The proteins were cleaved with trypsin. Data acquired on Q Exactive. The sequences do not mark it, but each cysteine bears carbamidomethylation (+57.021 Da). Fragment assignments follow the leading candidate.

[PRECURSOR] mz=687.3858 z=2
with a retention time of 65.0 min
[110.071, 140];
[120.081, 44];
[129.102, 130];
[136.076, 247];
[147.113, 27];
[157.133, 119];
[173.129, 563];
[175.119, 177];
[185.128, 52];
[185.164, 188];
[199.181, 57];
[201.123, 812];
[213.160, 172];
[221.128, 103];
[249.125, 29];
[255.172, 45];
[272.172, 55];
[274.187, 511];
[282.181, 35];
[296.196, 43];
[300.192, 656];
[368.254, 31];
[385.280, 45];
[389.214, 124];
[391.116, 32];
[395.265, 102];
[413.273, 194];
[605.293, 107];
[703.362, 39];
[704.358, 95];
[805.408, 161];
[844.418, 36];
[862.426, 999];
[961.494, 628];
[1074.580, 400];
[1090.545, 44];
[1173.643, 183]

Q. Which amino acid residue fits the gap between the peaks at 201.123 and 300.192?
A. Here the gap is 99.069, a match for valine (V) with its residue mass of 99.068.

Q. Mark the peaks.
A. {"173.129": "a2", "175.119": "y1", "185.164": "int VL-28", "201.123": "b2", "213.160": "int VL", "274.187": "y2", "282.181": "b3-18", "300.192": "b3", "385.280": "a4", "389.214": "y3", "395.265": "b4-18", "413.273": "b4", "605.293": "y5", "704.358": "y6", "805.408": "y7", "844.418": "y8-18", "862.426": "y8", "961.494": "y9", "1074.580": "y10", "1173.643": "y11"}

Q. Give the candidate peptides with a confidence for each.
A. {"TVVLVGTVTDDVR": "99%"}